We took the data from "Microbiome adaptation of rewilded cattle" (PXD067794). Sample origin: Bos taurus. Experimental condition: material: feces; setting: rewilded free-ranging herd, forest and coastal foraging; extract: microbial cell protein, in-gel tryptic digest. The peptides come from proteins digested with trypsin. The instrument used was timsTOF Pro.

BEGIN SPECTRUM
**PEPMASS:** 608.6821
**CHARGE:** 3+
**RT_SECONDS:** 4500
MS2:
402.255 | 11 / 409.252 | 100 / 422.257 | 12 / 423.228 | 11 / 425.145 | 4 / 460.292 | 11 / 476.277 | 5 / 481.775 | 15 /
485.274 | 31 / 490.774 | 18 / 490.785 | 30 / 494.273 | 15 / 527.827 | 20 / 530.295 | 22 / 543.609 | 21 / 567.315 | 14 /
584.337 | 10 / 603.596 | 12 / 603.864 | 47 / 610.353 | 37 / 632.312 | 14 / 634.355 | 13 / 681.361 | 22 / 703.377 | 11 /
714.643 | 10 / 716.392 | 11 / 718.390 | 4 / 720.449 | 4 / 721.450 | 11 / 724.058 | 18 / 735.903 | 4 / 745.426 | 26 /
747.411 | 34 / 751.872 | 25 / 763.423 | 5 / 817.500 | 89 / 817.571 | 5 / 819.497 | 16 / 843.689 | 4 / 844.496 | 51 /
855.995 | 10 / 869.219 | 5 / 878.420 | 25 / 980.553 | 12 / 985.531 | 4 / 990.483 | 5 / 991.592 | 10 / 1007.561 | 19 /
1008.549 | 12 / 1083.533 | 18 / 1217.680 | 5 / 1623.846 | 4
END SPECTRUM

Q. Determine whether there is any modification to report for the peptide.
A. Negative.

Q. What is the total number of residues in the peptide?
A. It has 15 residues.

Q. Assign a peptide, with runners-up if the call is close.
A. LFKDQLVYPLLAFTR 99%

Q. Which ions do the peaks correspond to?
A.
y7²⁺	409.252
y7	817.500
b7	844.496
int KDQL	485.274
y8²⁺	490.785
b6	745.426
b8	1007.561
y8-H2O²⁺	481.775
y4	494.273
y8	980.553
y3	423.228
y14²⁺	855.995
b10	1217.680
y12²⁺	718.390
y6	720.449

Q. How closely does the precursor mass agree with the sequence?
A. Calculation gives m/z 608.6855, hence an error of -5.5 ppm.